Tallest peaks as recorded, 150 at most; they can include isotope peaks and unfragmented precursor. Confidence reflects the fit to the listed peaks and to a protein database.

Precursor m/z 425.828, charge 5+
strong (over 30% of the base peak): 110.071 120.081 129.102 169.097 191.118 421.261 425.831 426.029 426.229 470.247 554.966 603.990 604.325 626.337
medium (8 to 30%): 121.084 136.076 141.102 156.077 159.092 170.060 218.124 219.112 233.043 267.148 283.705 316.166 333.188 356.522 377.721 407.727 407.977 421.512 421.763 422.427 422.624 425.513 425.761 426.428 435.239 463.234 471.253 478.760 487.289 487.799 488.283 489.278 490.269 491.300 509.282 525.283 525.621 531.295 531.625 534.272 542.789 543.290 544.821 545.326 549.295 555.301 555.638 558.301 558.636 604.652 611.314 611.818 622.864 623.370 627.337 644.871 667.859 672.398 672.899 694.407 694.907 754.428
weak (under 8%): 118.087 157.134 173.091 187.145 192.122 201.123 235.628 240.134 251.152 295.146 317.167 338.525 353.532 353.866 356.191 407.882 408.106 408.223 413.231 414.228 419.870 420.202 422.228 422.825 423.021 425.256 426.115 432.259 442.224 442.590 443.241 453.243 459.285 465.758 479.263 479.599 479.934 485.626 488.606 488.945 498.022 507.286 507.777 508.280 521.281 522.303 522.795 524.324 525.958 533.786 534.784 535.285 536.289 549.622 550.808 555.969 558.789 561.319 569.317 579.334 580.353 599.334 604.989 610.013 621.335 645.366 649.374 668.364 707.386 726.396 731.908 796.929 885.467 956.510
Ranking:
1. PAFFAEKLHQAMKGVGTRH (confidence 99%)
PTMs: none | Calculated monoisotopic mass: 2124.1051 Da | Matched intensity: 52% | Backbone bonds with an ion: 16 of 18 | Protein match: Annexin A1 (ANXA1, P04083) | Position in protein: 275-293 | Measured neutral mass: 2124.104 Da | Order taken from the database: P1-A2, T17-R18
Peak annotations: 110.071 (imm. H); 120.081 (imm. F); 121.084 (imm. F 13C); 141.102 (a2+); 156.077 (y1+); 169.097 (b2+); 191.118 (internal AF-CO); 192.122 (internal AF-CO 13C); 219.112 (internal AF); 235.628 (y4++); 251.152 (internal LH); 267.148 (internal FF-CO); 295.146 (internal FF); 316.166 (b3+); 317.167 (internal MKG); 377.721 (y7++); 407.882 (y11+++); 413.231 (y3+); 422.228 (prec-H2O^5); 422.427 (prec-NH3^5); 422.624 (prec-NH3^5 13C); 422.825 (prec-NH3^5 13C2); 423.021 (prec-NH3^5 13C3); 425.831 (prec^5); 426.029 (prec^5 13C); 426.229 (prec^5 13C2); 426.428 (prec^5 13C3); 435.239 (a4+); 443.241 (y8++); 463.234 (b4+); 470.247 (y4+); 471.253 (y4+ 13C); 478.760 (y9++); 479.263 (y9++ 13C); 521.281 (b9++); 531.295 (y14+++); 531.625 (y14+++ 13C); 533.786 (y10-H2O++); 534.272 (b5+); 542.789 (y10++); 543.290 (y10++ 13C); 554.966 (y15+++); 555.301 (y15+++ 13C); 555.638 (y15+++ 13C2); 555.969 (y15+++ 13C3); 569.317 (y5+); 603.990 (y16+++); 604.325 (y16+++ 13C); 611.314 (y11++); 611.818 (y11++ 13C); 626.337 (y6+); 627.337 (y6+ 13C); 667.859 (y12++); 668.364 (y12++ 13C); 731.908 (y13++); 754.428 (y7+); 885.467 (y8+); 956.510 (y9+)

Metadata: Species in the dataset: Escherichia coli and Homo sapiens. Conditions of this sample: strain: A549; material: cells. Prep note: protease digestion skipped. Instrument = Orbitrap Exploris 480; fragmentation = HCD.